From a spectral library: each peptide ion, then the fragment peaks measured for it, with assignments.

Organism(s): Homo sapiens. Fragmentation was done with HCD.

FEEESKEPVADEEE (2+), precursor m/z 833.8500
```text
120.081 [163] imm(F)
130.050 [76] y1-H2O
143.289 [54]
148.060 [379] y1
173.777 [59]
209.069 [62]
241.082 [432]
245.076 [104] internal-DE
247.213 [67]
249.124 [541] a2
259.092 [1000] y2-H2O
277.118 [493] b2
355.697 [75]
363.148 [74]
374.120 [159] internal-DEE
383.193 [104] internal-PVAD
388.136 [186] y3-H2O
406.163 [107] b3
412.790 [74]
439.917 [79]
445.157 [175] internal-ADEE
496.653 [71]
506.177 [79]
521.176 [146] y4
535.207 [153] b4
592.215 [89] y5
750.327 [152] b6
788.334 [434] y7
879.372 [495] b7
1075.493 [357] b9
1076.528 [125]
1132.511 [108] y10
1146.532 [166] b10
1261.544 [140] b11
1262.528 [138]
```
Estimated confidence: 99%

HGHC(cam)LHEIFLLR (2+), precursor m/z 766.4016
```text
101.071 [220]
102.055 [53] imm(E)
110.071 [828] imm(H)
116.071 [44]
120.081 [589] imm(F)
129.102 [215]
130.086 [50]
131.118 [103]
133.043 [159] imm(C(cam))
136.076 [68]
147.112 [129]
155.092 [69]
158.092 [56] y1-NH3
167.094 [194] a2
175.119 [643] y1
178.061 [50]
185.127 [50]
185.165 [117]
187.108 [566]
195.088 [768] b2
201.124 [53]
215.103 [1000]
218.150 [121]
231.112 [122]
233.165 [317] internal-IF-CO
241.081 [51]
249.123 [145]
258.108 [163]
258.143 [45]
261.159 [112] internal-IF
269.149 [53]
272.170 [44]
274.124 [55] internal-C(cam)L
284.126 [47]
288.203 [115] y2
298.096 [186] internal-HC(cam)
302.098 [121]
314.135 [697] b3-H2O
314.171 [815]
332.146 [125] b3
333.178 [45]
355.116 [143] internal-GHC(cam)
383.112 [104]
387.165 [151]
393.171 [53]
401.112 [53]
401.287 [53] y3
411.181 [63] internal-HC(cam)L
427.256 [138]
436.187 [51] b7++
462.218 [52]
492.175 [112] b4
492.729 [45] b8++
516.214 [51]
548.354 [134] y4
552.260 [57]
553.245 [132]
577.266 [49] a5
587.279 [47]
600.829 [182] y9++
605.263 [147] b5
611.259 [152]
619.749 [120]
661.440 [223] y5
662.335 [43]
662.434 [57]
669.362 [644] y10++
680.349 [191]
697.872 [354] y11++
698.373 [362] y11++ 13C
702.432 [216]
728.307 [127]
733.373 [121]
740.303 [330]
742.315 [68] b6
749.397 [45]
757.390 [264] prec-H2O++
757.893 [320] prec-NH3++
790.481 [291] y6
806.339 [43]
839.370 [203]
848.388 [59]
871.356 [55] b7
927.547 [518] y7
945.276 [47]
945.452 [855]
947.454 [54]
999.404 [317]
1019.958 [44]
1040.622 [421] y8
1088.476 [57]
1089.459 [44]
1105.479 [366]
1128.443 [255]
1200.658 [577] y9
1202.636 [43]
1218.551 [163]
1257.497 [49]
1337.700 [170] y10
1394.711 [138]
```
Estimated confidence: 99%

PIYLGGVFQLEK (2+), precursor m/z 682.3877
```text
102.055 [19] imm(E)
120.081 [158] imm(F)
129.102 [131] y1-H2O
130.086 [29] y1-NH3
136.076 [114] imm(Y)
147.113 [66] y1
183.149 [1000] a2
211.144 [687] b2
219.149 [127] internal-VF-CO
227.102 [13]
245.077 [31]
247.144 [42] internal-VF
249.160 [91] internal-IY-CO
258.145 [32] y2-H2O
263.102 [16]
268.165 [10]
276.134 [38] internal-FQ
276.155 [39] y2
276.170 [35]
277.154 [53] internal-IY
329.186 [12]
340.161 [13]
356.721 [18]
361.186 [10] internal-GGVF
374.207 [413] b3
389.239 [59] y3
392.145 [27]
402.245 [18]
438.236 [12]
453.245 [13]
459.297 [60] a4
462.271 [14]
487.292 [55] b4
489.246 [16]
490.268 [12]
499.288 [19] y4-H2O
500.269 [14] y4-NH3
515.331 [23]
516.316 [15] a5
517.296 [40] y4
544.313 [16] b5
574.334 [13]
585.302 [10]
601.334 [11] b6
602.330 [31]
617.288 [13]
638.851 [11]
664.366 [91] y5
672.408 [13] a7
700.402 [27] b7
704.916 [11]
712.434 [63]
715.455 [15]
731.372 [14]
763.435 [17] y6
765.392 [17]
820.456 [84] y7
841.476 [15]
858.839 [12]
877.478 [455] y8
899.983 [26]
934.420 [11]
970.522 [19]
973.520 [17]
975.531 [16] b9
976.522 [17]
990.562 [244] y9
1007.518 [15]
1136.600 [11] y10-NH3
1153.625 [495] y10
1266.709 [53] y11
1279.724 [69]
```
Estimated confidence: 99%

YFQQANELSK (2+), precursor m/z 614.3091
```text
101.072 [314] imm(Q)
102.055 [178] imm(E)
104.053 [42]
110.072 [317]
112.087 [38]
116.071 [39]
120.081 [512] imm(F)
129.066 [26]
129.103 [412] y1-H2O
130.050 [27]
130.065 [27]
130.086 [121] y1-NH3
136.066 [44]
136.076 [1000] imm(Y)
147.113 [215] y1
157.097 [30]
158.092 [32]
159.077 [102]
167.081 [29]
175.119 [208]
175.875 [29]
183.115 [25] internal-LS-H2O
186.124 [53]
197.129 [37]
199.071 [28]
199.108 [34]
201.088 [34]
201.124 [117] internal-LS
204.134 [42]
212.103 [35]
215.139 [34]
216.133 [35] y2-H2O
217.082 [40]
217.261 [27]
222.117 [30]
225.099 [30]
227.066 [33]
227.103 [34]
229.119 [48]
234.146 [225] y2
240.097 [101]
244.093 [99] internal-NE
244.131 [29]
249.161 [33]
276.133 [58] internal-FQ
283.144 [918] a2
304.162 [36]
311.139 [196] b2
340.155 [29]
347.230 [124] y3
426.165 [40]
441.713 [31]
450.234 [327] y8-H2O++
476.271 [36] y4
554.224 [99]
573.287 [45] y5-NH3
580.912 [32]
590.315 [142] y5
599.953 [36]
644.318 [33]
659.259 [37]
661.353 [272] y6
699.192 [34]
771.397 [42] y7-H2O
772.374 [164]
789.411 [299] y7
816.412 [53]
845.395 [132]
900.444 [299] y8-NH3
917.461 [267] y8
931.442 [106]
1044.529 [147]
```
Estimated confidence: 90%